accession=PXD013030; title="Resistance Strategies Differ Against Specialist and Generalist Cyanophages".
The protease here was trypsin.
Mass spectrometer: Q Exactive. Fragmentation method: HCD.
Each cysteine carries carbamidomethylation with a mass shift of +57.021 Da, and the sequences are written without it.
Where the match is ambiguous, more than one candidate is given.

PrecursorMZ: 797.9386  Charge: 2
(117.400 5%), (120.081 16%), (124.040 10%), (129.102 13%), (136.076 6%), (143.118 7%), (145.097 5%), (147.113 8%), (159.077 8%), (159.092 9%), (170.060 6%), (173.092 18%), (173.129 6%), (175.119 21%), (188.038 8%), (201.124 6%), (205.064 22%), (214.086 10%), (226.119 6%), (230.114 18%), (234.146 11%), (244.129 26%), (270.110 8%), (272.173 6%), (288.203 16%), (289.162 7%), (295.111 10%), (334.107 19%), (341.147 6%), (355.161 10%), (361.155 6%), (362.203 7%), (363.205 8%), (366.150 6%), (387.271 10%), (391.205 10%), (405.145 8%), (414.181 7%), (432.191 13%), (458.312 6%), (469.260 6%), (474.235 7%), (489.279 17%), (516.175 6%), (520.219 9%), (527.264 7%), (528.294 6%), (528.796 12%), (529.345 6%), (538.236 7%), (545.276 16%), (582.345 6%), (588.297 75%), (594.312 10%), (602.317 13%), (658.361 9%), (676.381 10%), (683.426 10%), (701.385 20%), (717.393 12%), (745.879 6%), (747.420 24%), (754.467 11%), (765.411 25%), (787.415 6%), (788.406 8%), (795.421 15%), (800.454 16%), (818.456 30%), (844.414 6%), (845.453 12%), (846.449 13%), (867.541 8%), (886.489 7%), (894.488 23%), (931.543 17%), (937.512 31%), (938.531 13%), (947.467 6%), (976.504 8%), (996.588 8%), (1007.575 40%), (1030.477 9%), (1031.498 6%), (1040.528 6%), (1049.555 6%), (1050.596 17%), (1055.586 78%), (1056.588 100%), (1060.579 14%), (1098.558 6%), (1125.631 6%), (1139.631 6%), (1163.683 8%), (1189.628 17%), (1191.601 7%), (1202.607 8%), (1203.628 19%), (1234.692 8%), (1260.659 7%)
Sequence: SAAMALLHVIPEQSK (prob. 99%)
PTMs: none; Precursor mass error: +4.9 ppm; Share of listed intensity explained: 29%; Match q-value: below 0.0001; Measured neutral mass: 1593.863 Da; Stretches of unproven order: S1-A2, P11-E12
Annotated peaks: y5 (588.297) | b10 (1007.575) | y8 (937.512) | b9 (894.488) | y6 (701.385) | b3 (230.114) | y9 (1050.596) | y7 (800.454) | b6 (545.276) | b8 (795.421) | y1-H2O (129.102) | b5 (432.191) | y2 (234.146) | internal PEQ (355.161) | b7 (658.361) | b2 (159.077) | y1 (147.113) | y10 (1163.683) | b5-H2O (414.181) | y3 (362.203) | b6-H2O (527.264) | y10++ (582.345) | y8++ (469.260) | b4 (361.155)
Likely interfering peptide: TAAFM[+15.9949]PLQEVSINR (2+, m/z 796.91): b2 (173.092) | y1 (175.119) | b3 (244.129) | y2 (289.162) | y4 (489.279) | b5 (538.236) | y6 (717.393) | y7 (845.453) | y9 (1055.586)